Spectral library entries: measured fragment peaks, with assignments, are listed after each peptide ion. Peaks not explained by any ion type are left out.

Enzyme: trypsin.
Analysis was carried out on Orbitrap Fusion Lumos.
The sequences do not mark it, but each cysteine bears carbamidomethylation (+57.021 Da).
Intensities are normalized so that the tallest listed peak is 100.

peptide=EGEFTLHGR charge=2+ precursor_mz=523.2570
102.055 18 a1
110.071 8 immonium H
120.081 38 immonium F
158.092 2 y1-NH3
159.077 6 a2
169.060 19 b2-H2O
175.119 12 y1
187.071 15 b2
221.128 4 int FT-CO
231.113 9 int FT-H2O
232.140 46 y2
241.645 4 y4^2
249.123 8 int FT
251.149 2 int LH
259.108 2 int EF-H2O
277.118 3 int EF
288.119 3 a3
298.103 20 b3-H2O
316.113 17 b3
369.198 79 y3
435.184 3 int GEFT
445.172 6 b4-H2O
482.283 65 y4
546.218 13 b5-H2O
565.318 3 y5-H2O
566.306 5 y5-NH3
583.330 100 y5
712.388 8 y6-H2O
713.375 4 y6-NH3
730.398 89 y6
841.427 13 y7-H2O
859.441 20 y7
871.391 2 b8
898.451 3 y8-H2O
916.463 32 y8
How sure: 0.99

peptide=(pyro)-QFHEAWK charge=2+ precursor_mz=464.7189
110.071 96 immonium H
120.081 79 immonium F
129.102 58 y1-H2O
130.086 45 y1-NH3
147.113 54 y1
159.091 36 immonium W
230.129 4 int AW-CO
231.112 16 a2
249.097 3 int HE-H2O
258.121 5 int AW
267.109 8 int HE
316.164 5 y2-NH3
320.134 8 int HEA-H2O
333.192 30 y2
338.146 8 int HEA
368.170 34 a3
396.166 76 b3
404.229 25 y3
497.213 18 a4
515.259 14 y4-H2O
524.228 4 int HEAW
525.209 100 b4
533.271 37 y4
578.236 4 b5-H2O
596.245 95 b5
670.329 60 y5
754.328 37 a6
782.328 4 b6
928.428 80 precursor
How sure: 0.99

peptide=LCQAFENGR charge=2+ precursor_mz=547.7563
101.071 9 immonium Q
120.080 6 immonium F
133.043 7 immonium C(cam)
158.093 4 y1-NH3
175.119 23 y1
232.141 5 y2
246.126 8 a2
274.122 29 b2
289.096 12 int CQ
303.136 7 y5-NH3^2
346.185 16 y3
360.132 7 int CQA
402.184 10 b3
458.197 4 y4-NH3
475.222 19 y4
482.207 5 y8-H2O^2
482.704 12 y8-NH3^2
491.213 6 y8^2
622.294 49 y5
676.303 4 y6-NH3
693.329 81 y6
803.375 11 y7-H2O
804.361 34 y7-NH3
821.387 100 y7
981.420 20 y8
How sure: 0.99

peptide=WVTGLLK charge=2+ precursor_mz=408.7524
129.102 42 y1-H2O
130.086 30 y1-NH3
147.112 59 y1
159.091 100 immonium W
242.186 13 y2-H2O
258.161 69 a2
260.196 66 y2
272.160 54 int TGL
286.154 7 b2
371.229 15 int VTGL
373.283 8 y3
385.246 7 int TGLL
400.239 21 precursor-NH3^2
430.299 21 y4
531.351 73 y5
612.411 5 y6-H2O
630.417 66 y6
How sure: 0.99

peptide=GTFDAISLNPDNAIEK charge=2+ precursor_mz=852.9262
120.081 39 immonium F
131.081 6 a2
147.113 6 y1
159.076 10 b2
258.145 10 y2-H2O
263.102 26 int FD
276.155 11 y2
288.134 14 b3-H2O
327.129 30 int NPD
334.139 22 int FDA
364.149 11 int TFD
389.239 11 y3
398.166 33 int PDNA
403.161 14 b4-H2O
421.171 16 b4
460.277 13 y4
464.214 7 a5
474.198 30 b5-H2O
492.209 20 b5
511.250 14 int PDNAI
574.319 24 y5
587.282 8 b6-H2O
640.292 12 int PDNAIE
674.311 7 b7-H2O
689.347 6 y6
768.390 5 y7-H2O
769.374 10 y7-NH3
786.398 100 y7
883.413 12 y8-NH3
900.442 48 y8
1013.526 22 y9
1082.542 7 y10-H2O
1100.556 79 y10
1213.639 23 y11
1284.681 5 y12
How sure: 0.99

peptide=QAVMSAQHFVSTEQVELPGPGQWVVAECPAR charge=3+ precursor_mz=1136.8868
101.070 2 a1
155.081 4 int PG
172.108 4 y3^2
175.119 2 y1
200.102 5 b2
258.108 2 int EQ
282.145 2 b3-NH3
283.139 4 int PGQ
299.169 8 b3
309.155 2 int PGPG
326.182 5 y3-NH3
340.159 3 int GPGQ
343.210 5 y3
357.175 2 int EQV
437.214 3 int PGPGQ
446.187 2 int STEQ
486.214 2 y4-NH3
503.238 12 y4
623.295 3 int PGPGQW
632.285 3 y5
703.319 13 y6
705.335 3 y13-NH3^2
802.386 20 y7
836.370 6 b8-NH3
853.394 2 b8
901.454 15 y8
972.465 2 a9
1000.464 6 b9
1081.522 2 b10-H2O
1087.528 17 y9
1099.532 9 b10
1168.560 3 b11-H2O
1169.547 2 b11-NH3
1186.572 2 b11
1215.594 3 y10
1272.610 2 y11
1369.667 5 y12
1398.650 4 b13-H2O
1399.631 4 b13-NH3
1416.657 5 b13
1426.684 9 y13
1506.730 2 y14-NH3
1523.739 100 y14
1526.705 8 b14-H2O
1544.722 7 b14
1636.819 7 y15
How sure: 0.99